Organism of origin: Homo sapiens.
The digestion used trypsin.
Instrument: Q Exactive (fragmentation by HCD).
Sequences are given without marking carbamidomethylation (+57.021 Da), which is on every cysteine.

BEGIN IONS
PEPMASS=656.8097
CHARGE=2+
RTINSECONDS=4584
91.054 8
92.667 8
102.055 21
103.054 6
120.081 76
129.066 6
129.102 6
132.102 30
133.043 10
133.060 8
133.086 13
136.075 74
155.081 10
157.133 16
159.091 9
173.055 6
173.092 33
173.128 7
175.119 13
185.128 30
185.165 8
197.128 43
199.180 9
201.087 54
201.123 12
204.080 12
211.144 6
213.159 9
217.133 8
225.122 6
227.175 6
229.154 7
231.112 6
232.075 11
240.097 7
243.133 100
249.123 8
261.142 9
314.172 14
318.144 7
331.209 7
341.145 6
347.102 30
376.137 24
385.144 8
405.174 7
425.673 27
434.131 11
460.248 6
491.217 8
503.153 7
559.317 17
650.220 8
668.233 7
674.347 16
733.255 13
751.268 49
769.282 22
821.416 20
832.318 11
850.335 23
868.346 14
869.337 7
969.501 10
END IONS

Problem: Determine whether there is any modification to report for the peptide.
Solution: No, none to report.

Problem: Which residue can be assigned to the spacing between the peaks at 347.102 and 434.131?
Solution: Between the peaks lies a gap of 87.029, matching serine (S), for which the residue mass is 87.032.

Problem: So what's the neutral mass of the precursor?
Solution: Neutral mass: 1311.605 Da; formula: (m/z − 1.00728) × 2.

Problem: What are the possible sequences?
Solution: CADSSFTVLAEL
Assignment confidence: 0.99

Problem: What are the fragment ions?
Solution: {"102.06": "Imm-E", "120.08": "Imm-F", "132.10": "y_1", "133.04": "a_1", "204.08": "a_2", "232.08": "b_2", "243.13": "y_2-H2O", "261.14": "y_2", "314.17": "y_3-H2O", "347.10": "b_3", "434.13": "b_4", "503.15": "b_5-H2O", "650.22": "b_6-H2O", "668.23": "b_6", "751.27": "b_7-H2O", "769.28": "b_7", "850.34": "b_8-H2O", "868.35": "b_8"}

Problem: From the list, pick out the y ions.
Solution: y1 and y2.

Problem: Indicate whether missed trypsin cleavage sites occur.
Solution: There are none.